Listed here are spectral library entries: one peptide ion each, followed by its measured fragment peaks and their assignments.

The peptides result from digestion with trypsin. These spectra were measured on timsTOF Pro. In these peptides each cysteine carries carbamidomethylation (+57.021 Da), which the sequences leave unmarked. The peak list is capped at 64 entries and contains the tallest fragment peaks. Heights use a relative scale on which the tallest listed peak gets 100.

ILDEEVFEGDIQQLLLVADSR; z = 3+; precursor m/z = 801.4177
[346.142,6]
[357.175,6] [internal DIQ]
[357.242,6]
[377.178,8] [y3]
[410.239,6]
[432.211,6]
[448.211,36] [y4]
[449.166,6] [internal FEGD]
[471.243,9] [b4]
[478.945,7]
[487.198,6] [internal LDEE]
[535.254,6]
[547.280,100] [y5]
[548.200,6]
[549.959,7]
[551.264,8]
[569.913,6]
[572.292,6] [a5]
[586.271,15]
[600.280,10] [b5]
[600.301,10]
[601.293,7]
[616.802,6]
[635.629,7]
[642.533,7]
[655.346,11]
[660.363,90] [y6]
[661.393,7]
[671.304,11]
[674.267,6]
[676.304,6]
[691.306,7]
[694.823,6]
[699.351,39] [b6]
[710.110,6]
[733.331,12]
[749.858,7]
[758.860,18]
[769.792,6]
[771.679,6]
[773.447,92] [y7]
[774.396,14]
[793.800,6]
[815.920,6]
[818.370,13]
[820.368,7]
[845.397,7]
[846.422,27] [b7]
[872.449,6]
[886.531,51] [y8]
[886.558,13]
[888.838,7]
[898.072,8]
[963.785,6]
[975.455,19] [b8]
[1014.586,15] [y9]
[1014.612,7]
[1018.465,7]
[1124.637,29] [y10-H2O]
[1147.511,8] [b10]
[1147.549,11]
[1153.820,6]
[1388.672,11]
[1613.755,7]
Confidence: 0.99

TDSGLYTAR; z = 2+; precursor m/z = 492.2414
[214.076,2]
[239.114,3]
[240.133,3]
[256.137,6]
[256.166,3]
[258.105,3]
[258.140,2]
[267.114,2]
[277.157,3]
[279.098,5]
[310.665,4]
[314.115,2]
[317.164,5]
[324.121,3]
[327.159,2]
[335.828,3]
[342.122,2]
[345.176,2]
[347.200,11] [y3]
[377.183,8]
[378.114,3]
[404.212,3]
[405.204,2]
[409.711,3]
[411.191,3]
[425.856,4]
[428.700,3]
[428.788,2]
[434.186,3]
[439.803,2]
[451.686,3]
[458.199,5]
[504.241,2]
[510.264,51] [y4]
[530.216,3]
[550.165,3]
[552.275,13]
[556.271,2]
[562.264,4]
[566.275,2]
[585.270,2]
[590.318,3]
[601.285,2]
[604.180,2]
[606.321,4] [y5-NH3]
[608.271,3]
[621.390,2]
[623.348,28] [y5]
[680.370,57] [y6]
[681.352,3]
[711.848,3]
[713.332,2]
[732.369,3]
[750.395,2]
[767.404,100] [y7]
[769.434,2]
[773.362,4]
[790.388,2]
[847.201,2]
[852.356,2]
[864.424,5] [y8-H2O]
[865.412,4]
[882.430,19] [y8]
[886.499,2]
Confidence: 0.99

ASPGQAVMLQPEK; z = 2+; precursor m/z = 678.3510
[155.635,5]
[283.135,8]
[302.151,4] [internal AVM]
[314.134,4]
[354.111,3]
[354.203,4]
[355.161,4] [internal QPE]
[371.211,4]
[373.205,33] [y3]
[382.134,3]
[385.194,4]
[414.206,5]
[453.243,7] [internal PGQAV]
[470.242,4] [internal MLQP]
[483.252,7] [y4-H2O]
[493.196,4]
[493.217,4]
[494.232,4] [b6-H2O]
[498.266,4]
[501.262,9] [y4]
[514.264,5]
[515.152,4]
[515.752,7]
[516.268,4]
[518.293,3]
[541.269,4]
[546.161,6]
[558.221,3]
[570.258,5]
[574.805,3]
[579.241,3]
[584.288,8]
[591.305,7]
[591.804,14]
[595.197,3]
[599.317,43] [y11++]
[611.820,4]
[614.352,8] [y5]
[616.315,3]
[626.312,5]
[636.810,4]
[639.813,4]
[641.013,4]
[641.320,7]
[643.349,4]
[643.834,8]
[661.778,4]
[697.370,21]
[710.365,9]
[728.367,4] [y6-NH3]
[733.300,4]
[745.387,29] [y6]
[825.421,6]
[827.435,3] [y7-NH3]
[844.452,23] [y7]
[915.490,14] [y8]
[915.536,5]
[925.466,4]
[952.455,4]
[1044.536,4]
[1044.580,4]
[1100.583,6] [y10]
[1197.622,100] [y11]
[1355.606,24]
Confidence: 0.99